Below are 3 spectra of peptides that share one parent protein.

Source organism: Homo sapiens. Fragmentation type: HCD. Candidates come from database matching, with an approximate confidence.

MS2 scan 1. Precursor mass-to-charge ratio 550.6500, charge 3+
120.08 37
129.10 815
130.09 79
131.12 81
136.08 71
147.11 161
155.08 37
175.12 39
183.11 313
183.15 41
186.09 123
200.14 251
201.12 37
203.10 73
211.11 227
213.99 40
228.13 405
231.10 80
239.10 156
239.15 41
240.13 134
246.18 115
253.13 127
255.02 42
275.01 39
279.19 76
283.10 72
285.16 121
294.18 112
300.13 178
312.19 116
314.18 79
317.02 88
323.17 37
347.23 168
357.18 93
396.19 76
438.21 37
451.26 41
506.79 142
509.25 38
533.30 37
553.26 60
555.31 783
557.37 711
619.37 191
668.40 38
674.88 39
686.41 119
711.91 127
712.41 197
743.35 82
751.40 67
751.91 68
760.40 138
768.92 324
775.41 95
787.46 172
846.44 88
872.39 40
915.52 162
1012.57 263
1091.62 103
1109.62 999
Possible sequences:
1) LNGQKPPGATEPITVK, probability 0.90
Labelled peaks:
mz,ion
147.11,y_1
246.18,y_2
347.23,y_3
557.37,y_5
279.19,y_5(2+)
686.41,y_6
787.46,y_7
915.52,y_9
1012.57,y_10
506.79,y_10(2+)
1109.62,y_11
555.31,y_11(2+)
619.37,y_12(2+)
768.92,y_15(2+)
228.13,b_2
285.16,b_3
129.10,y_1-H2O
130.09,y_1-NH3
668.40,y_6-H2O
1091.62,y_11-H2O
674.88,y_13-NH3(2+)
760.40,y_15-NH3(2+)
211.11,b_2-NH3
396.19,b_4-NH3
775.41,b_8-NH3
846.44,b_9-NH3
200.14,a_2
155.08,PG internal
183.11,TV-H2O internal
186.09,GQ internal
201.12,TV internal
203.10,TE-CO internal
231.10,TE internal
294.18,PIT-H2O internal
300.13,NGQ internal
312.19,PIT internal
314.18,GQK internal
323.17,PPGA internal
451.26,QKPP internal
553.26,PPGATE internal

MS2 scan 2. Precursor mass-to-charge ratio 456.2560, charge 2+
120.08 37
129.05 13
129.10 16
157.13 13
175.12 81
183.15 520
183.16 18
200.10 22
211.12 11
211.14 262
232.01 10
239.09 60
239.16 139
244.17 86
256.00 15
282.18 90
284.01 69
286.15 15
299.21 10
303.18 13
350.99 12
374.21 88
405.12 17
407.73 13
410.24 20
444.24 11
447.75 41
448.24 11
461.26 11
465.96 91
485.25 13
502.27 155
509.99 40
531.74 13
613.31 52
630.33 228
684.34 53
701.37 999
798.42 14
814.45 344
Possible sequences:
1) PLAQQAQR, probability 0.99
Labelled peaks:
mz,ion
175.12,y_1
303.18,y_2
374.21,y_3
502.27,y_4
630.33,y_5
701.37,y_6
814.45,y_7
407.73,y_7(2+)
211.14,b_2
282.18,b_3
410.24,b_4
286.15,y_2-NH3
485.25,y_4-NH3
613.31,y_5-NH3
684.34,y_6-NH3
183.15,a_2
447.75,parent-NH3(2+)
200.10,AQ internal

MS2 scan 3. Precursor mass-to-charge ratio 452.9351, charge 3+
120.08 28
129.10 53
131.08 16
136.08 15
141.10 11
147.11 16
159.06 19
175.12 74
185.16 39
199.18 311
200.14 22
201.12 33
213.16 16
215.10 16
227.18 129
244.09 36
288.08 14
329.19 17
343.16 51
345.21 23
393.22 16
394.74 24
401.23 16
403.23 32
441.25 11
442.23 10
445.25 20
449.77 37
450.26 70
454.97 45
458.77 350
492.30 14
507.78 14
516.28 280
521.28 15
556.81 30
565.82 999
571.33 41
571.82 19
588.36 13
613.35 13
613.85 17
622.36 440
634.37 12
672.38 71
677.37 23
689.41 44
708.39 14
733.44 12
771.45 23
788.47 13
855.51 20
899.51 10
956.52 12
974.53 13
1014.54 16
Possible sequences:
1) ILVDQVTGISRGV, probability 0.98
Labelled peaks:
mz,ion
588.36,y_6
689.41,y_7
345.21,y_7(2+)
788.47,y_8
394.74,y_8(2+)
458.77,y_9(2+)
516.28,y_10(2+)
565.82,y_11(2+)
622.36,y_12(2+)
227.18,b_2
571.33,y_6-NH3
672.38,y_7-NH3
771.45,y_8-NH3
899.51,y_9-NH3
449.77,y_9-H2O(2+)
450.26,y_9-NH3(2+)
1014.54,y_10-NH3
507.78,y_10-NH3(2+)
556.81,y_11-H2O(2+)
613.35,y_12-H2O(2+)
613.85,y_12-NH3(2+)
199.18,a_2
442.23,VDQV internal

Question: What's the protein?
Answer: ELAV-like protein 2 (ELAVL2, Q12926).

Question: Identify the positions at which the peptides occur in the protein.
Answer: ILVDQVTGISRGV (156-168), LNGQKPPGATEPITVK (186-201), PLAQQAQR (229-236).

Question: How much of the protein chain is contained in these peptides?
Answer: Of the 359 residues in the protein, the peptides cover 37, or 10%.